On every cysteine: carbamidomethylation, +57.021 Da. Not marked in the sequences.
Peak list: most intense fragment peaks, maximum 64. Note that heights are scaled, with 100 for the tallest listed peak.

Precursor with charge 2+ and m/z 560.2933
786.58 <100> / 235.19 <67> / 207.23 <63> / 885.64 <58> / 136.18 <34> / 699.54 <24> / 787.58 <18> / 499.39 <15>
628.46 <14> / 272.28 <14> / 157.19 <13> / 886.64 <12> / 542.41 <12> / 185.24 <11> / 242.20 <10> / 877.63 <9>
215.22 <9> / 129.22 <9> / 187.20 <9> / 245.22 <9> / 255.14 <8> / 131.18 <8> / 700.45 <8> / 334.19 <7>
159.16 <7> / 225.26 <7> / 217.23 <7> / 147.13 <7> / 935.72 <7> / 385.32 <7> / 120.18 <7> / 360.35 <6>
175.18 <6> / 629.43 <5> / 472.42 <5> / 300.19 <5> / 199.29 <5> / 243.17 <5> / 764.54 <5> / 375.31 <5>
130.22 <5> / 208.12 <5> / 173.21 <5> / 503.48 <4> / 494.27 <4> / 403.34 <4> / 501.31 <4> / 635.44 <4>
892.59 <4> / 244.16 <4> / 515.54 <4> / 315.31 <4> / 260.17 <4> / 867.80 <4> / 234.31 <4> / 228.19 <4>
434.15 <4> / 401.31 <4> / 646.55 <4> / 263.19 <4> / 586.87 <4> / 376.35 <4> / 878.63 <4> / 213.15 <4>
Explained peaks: 175.18 y1, 272.28 y2, 385.32 y3, 499.39 y4, 628.46 y5, 699.54 y6, 786.58 y7, 885.64 y8, 235.19 b2, 334.19 b3, 157.19 y1-H2O, 217.23 b2-H2O, 403.34 b4-H2O, 207.23 a2, 136.18 immonium Y, 629.43 y5 isotope, 700.45 y6 isotope, 787.58 y7 isotope, 886.64 y8 isotope
Best hit: AYVSAENLPR 0.99
PTMs: none
Precursor mass error: +0.0 ppm
Explained intensity: 65%
Bond coverage: 8 of 9
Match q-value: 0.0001
Protein: Small ribosomal subunit protein uS8 (rpsH, Q9RSL4)
Residues: 88-97
Stretches of unproven order: A1-Y2

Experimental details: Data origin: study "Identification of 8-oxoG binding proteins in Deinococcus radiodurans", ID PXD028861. The sample was sourced from Deinococcus radiodurans R1 = ATCC 13939 = DSM 20539. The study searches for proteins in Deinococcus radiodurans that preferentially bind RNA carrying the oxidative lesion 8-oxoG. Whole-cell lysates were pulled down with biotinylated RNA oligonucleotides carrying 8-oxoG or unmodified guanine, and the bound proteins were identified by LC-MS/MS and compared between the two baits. Sample conditions: strain: R1 (ATCC 13939); material: whole-cell lysate; genotype: wild type; treatment: 8-oxoG-modified RNA bait; medium: TGY; time: harvested at OD600 0.8; extract: RNA affinity pull-down eluate. The protease used was trypsin. Fragmentation was carried out by HCD. Fragments were measured at unit resolution, so match them within 0.5 m/z.